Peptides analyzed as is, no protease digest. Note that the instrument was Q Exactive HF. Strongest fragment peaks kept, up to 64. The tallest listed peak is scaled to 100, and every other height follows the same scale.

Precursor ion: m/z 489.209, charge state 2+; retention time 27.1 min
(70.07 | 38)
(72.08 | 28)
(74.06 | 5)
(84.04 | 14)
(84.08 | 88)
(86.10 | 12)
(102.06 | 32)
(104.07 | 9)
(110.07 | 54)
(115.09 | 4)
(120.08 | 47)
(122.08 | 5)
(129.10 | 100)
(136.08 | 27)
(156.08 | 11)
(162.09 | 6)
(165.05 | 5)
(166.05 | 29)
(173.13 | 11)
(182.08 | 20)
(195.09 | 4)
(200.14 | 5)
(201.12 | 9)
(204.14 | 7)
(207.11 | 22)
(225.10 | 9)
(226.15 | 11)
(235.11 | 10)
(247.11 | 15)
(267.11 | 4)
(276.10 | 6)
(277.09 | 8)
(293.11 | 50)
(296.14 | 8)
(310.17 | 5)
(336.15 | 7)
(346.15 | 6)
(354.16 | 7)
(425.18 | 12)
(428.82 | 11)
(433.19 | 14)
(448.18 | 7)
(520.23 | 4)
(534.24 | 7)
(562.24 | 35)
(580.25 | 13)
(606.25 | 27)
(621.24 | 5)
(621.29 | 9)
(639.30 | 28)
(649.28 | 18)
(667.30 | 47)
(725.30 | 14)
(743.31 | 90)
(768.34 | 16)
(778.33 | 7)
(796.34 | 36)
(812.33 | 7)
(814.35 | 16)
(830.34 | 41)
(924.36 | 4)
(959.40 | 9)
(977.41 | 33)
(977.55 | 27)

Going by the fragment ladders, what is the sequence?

Converting the precursor at m/z 489.209 (2+) to neutral mass gives 976.403 Da.

y ions, from the C-terminus, starting at water plus a proton (19.018):
y1 182.08: +163.06 = Y
y3 448.18: +266.10 = a gap that may be E + H (this step gives no order)
y5 606.25: +158.07 = a gap that may be A + S, or G + T (this step gives no order)
y6 743.31: +137.06 = H
y7 830.34: +87.03 = S
The whole peptide (MH+) lies 147.07 above the last y ion, matching F

b ladder (N-terminus first), start = proton (1.007):
b2 235.11: +234.10 = a gap that may be A + Y, or F + S, or H + P (this step gives no order)
b? 667.30: +432.19 = unidentified residues
b? 796.34: +129.04 = E
Remainder from the last b ion to MH+ minus water: 163.06 = Y

The complement of y 448.18 lies 137.06 from b 667.30: H

Putting the steps together: FSH{158.07}HEY. This is not a full sequence.

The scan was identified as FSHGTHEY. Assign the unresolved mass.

GT accounts for the 158.07 gap (calc. 158.069).
The peptide's calculated mass is 976.404 Da.

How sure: 0.99
Peaks accounted for: imm. T = 74.06; imm. E-H2O = 84.04; imm. E = 102.06; imm. H = 110.07; imm. F = 120.08; imm. Y = 136.08; y1 = 182.08; internal-HG = 195.09; a2 = 207.11; internal-SH = 225.10; b2 = 235.11; internal-HE = 267.11; y2-H2O = 293.11; internal-HGT = 296.14; b3-H2O = 354.16; internal-GTHE = 425.18; internal-HGTH = 433.19; y3 = 448.18; y5 = 606.25; a6 = 639.30; b6-H2O = 649.28; b6 = 667.30; y6-H2O = 725.30; y6 = 743.31; a7 = 768.34; b7-H2O = 778.33; b7 = 796.34; y7-H2O = 812.33; y7 = 830.34; precursor = 977.41